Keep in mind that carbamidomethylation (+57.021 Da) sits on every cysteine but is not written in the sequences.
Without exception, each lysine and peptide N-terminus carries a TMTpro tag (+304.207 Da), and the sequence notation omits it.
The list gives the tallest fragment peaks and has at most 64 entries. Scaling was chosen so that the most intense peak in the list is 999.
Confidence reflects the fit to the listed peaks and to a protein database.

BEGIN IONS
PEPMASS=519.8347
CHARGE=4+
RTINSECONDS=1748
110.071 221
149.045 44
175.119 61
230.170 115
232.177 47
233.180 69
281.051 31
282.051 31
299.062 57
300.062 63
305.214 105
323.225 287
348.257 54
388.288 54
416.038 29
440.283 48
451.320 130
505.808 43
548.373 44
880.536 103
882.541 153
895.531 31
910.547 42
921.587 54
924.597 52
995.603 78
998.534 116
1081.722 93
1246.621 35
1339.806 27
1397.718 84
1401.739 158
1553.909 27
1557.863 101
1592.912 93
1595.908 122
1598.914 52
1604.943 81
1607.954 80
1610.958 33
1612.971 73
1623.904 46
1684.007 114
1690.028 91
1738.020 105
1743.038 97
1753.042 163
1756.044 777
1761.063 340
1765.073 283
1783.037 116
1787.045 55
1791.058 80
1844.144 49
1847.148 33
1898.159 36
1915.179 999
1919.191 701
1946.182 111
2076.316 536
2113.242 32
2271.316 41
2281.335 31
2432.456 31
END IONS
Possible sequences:
1) KEEPTKK (prob. 90%)
Modified residues: only the fixed ones
Chemical formula: C69[13C]28H166N14[15N]8O25
Intensity explained: 12%
Cleavages seen: 3 of 6
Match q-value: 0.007
Precursor neutral mass: 2075.310 Da
Order not shown by the fragments: P4-K6
What each peak is: intact tag (305.214) | y1 (451.320) | b3 (995.603) | y4 (1081.722) | y6 (1339.806) | p (2076.316)

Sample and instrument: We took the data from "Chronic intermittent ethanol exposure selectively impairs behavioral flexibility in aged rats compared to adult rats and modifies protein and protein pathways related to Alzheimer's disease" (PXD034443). The sample under study is from Rattus norvegicus. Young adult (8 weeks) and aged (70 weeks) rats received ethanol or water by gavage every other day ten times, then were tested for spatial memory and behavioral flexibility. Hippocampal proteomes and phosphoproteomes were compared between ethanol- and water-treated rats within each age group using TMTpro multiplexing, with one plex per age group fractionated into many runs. Sample details: material: hippocampus; time: aged (70 weeks old at start); tmt mix: ethanol gavage and water gavage rats; fraction: 16. Protease used: trypsin. The data come from Q Exactive HF.